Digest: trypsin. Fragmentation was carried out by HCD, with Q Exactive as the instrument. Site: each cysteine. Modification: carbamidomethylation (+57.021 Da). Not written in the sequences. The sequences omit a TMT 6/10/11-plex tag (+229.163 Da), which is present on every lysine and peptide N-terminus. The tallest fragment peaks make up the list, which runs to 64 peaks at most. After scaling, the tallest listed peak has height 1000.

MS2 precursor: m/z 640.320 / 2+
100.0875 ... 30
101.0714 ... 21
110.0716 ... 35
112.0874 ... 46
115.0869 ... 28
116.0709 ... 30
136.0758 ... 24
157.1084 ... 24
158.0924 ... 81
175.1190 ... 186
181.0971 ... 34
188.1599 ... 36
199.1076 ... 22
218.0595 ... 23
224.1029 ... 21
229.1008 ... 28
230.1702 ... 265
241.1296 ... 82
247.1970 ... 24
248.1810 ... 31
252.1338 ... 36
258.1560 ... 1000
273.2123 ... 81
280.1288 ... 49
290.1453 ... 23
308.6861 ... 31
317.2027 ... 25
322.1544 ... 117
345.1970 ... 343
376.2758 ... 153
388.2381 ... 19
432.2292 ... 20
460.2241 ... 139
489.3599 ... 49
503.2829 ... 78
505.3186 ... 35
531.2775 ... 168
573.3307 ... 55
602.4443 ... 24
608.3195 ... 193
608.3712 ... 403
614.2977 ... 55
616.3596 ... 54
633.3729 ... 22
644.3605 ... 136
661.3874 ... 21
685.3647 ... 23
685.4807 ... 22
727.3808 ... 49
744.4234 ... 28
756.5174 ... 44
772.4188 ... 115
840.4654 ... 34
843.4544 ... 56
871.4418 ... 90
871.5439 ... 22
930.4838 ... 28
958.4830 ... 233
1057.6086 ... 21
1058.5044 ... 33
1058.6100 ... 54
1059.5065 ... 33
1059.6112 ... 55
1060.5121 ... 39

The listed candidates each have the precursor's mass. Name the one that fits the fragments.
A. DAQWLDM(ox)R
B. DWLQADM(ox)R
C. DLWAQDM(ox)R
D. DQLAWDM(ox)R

Pick B, DWLQADM(ox)R.

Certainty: 99%
Peaks accounted for: 101.0714: imm Q | 112.0874: imm R-NH3 | 157.1084: y1-H2O | 158.0924: y1-NH3 | 175.1190: y1 | 230.1702: cleaved tag | 258.1560: y2-CH4SO | 317.2027: a1 | 322.1544: y2 | 345.1970: b1 | 503.2829: a2 | 531.2775: b2 | 608.3195: prec-CH4SO++ | 616.3596: a3 | 644.3605: b3 | 685.3647: y6-CH4SO | 744.4234: a4 | 772.4188: b4 | 843.4544: b5 | 871.4418: y7-CH4SO | 930.4838: a6 | 958.4830: b6